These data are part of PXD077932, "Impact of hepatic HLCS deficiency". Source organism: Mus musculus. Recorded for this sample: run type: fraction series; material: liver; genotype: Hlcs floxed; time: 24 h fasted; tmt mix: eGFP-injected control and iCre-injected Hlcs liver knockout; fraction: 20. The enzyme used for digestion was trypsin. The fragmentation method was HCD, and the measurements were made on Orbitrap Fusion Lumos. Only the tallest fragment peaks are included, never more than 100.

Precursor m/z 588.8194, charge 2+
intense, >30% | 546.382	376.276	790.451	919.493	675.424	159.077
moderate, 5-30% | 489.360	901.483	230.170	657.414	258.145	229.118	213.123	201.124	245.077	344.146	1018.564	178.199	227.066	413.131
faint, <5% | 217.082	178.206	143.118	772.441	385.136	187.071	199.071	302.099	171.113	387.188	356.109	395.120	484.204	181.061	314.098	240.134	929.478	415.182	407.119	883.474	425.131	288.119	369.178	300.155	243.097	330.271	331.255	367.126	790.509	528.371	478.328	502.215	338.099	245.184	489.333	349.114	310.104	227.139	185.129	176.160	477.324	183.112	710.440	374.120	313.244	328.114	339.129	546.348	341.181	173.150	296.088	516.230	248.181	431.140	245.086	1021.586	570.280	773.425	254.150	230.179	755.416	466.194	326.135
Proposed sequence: SAVEDEGLK[TMT6plex] [very strong, 99%]
Mods: a TMT 6/10/11-plex tag on K9; Monoisotopic mass: 1175.6237 Da; Mass error: +0.5 ppm; Share of listed intensity explained: 86%; Cleavages seen: 7 of 8; Stretches of unproven order: S1-A2
Explained peaks: 143.118 is internal AV-CO, 159.077 is b2, 171.113 is internal AV, 187.071 is internal EG, 201.124 is internal VE-CO, 217.082 is internal ED-CO, 227.066 is internal ED-H2O, 229.118 is internal VE, 230.170 is intact tag, 240.134 is b3-H2O, 245.077 is internal ED, 258.145 is b3, 300.155 is internal AVE, 302.099 is internal DEG, 326.135 is internal VED-H2O, 344.146 is internal VED, 356.109 is internal EDE-H2O, 369.178 is b4-H2O, 374.120 is internal EDE, 376.276 is y1, 387.188 is b4, 415.182 is internal AVED, 431.140 is internal EDEG, 484.204 is b5-H2O, 489.360 is y2, 502.215 is b5, 528.371 is y3-H2O, 546.382 is y3, 657.414 is y4-H2O, 675.424 is y4, 772.441 is y5-H2O, 773.425 is y5-NH3, 790.451 is y5, 901.483 is y6-H2O, 919.493 is y6, 1018.564 is y7